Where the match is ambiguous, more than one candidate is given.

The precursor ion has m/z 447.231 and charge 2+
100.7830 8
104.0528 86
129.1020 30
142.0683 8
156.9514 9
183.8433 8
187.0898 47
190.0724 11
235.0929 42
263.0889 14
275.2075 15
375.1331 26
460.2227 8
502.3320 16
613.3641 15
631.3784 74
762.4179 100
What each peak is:
275.21 → y(2) +KK
502.33 → y(4) +NI
631.38 → y(5) +E
762.42 → y(6) +M
263.09 → b(2) +MM
129.10 → y(1)-H2O
613.36 → y(5)-H2O
235.09 → a(2)
375.13 → MEN internal
104.05 → imm M
Putative peptide: MMENIKK 0.99
Modifications: none
Calculated monoisotopic mass: 892.4510 Da
Intensity explained: 81%
Backbone bonds with an ion: 4 of 6
Protein match: NIF system FeS cluster assembly NifU N-terminal domain-containing protein (CPZ25_016670, A0A4P9CB76)
Observed mass: 892.447 Da

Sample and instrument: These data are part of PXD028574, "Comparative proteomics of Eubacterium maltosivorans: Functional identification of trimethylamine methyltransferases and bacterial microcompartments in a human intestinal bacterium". Species sampled: Eubacterium maltosivorans. Recorded for this sample: material: cells; medium: basal medium with 2.5 g/L peptone and 2.5 g/L yeast extract; time: late exponential phase. Digestion: trypsin. The instrument in this experiment was Orbitrap Exploris 480; ions were fragmented by HCD.